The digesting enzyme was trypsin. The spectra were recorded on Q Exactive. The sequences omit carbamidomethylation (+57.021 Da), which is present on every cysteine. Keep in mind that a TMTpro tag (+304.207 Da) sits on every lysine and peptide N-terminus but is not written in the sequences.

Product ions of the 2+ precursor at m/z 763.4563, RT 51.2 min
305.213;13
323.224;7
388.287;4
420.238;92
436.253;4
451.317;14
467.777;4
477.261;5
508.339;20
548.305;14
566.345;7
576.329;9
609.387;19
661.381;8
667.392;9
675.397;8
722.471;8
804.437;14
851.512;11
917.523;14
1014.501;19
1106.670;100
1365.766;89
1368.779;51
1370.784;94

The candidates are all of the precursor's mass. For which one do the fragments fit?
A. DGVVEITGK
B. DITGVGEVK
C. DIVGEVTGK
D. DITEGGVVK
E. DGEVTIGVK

A.

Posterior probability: 99%
Explained peaks:
1106.67: y8
420.24: b1
508.34: y2
609.39: y3
451.32: y1
917.52: b6
804.44: b5
305.21: cleaved tag
851.51: y5
576.33: b3
675.40: b4
722.47: y4
477.26: b2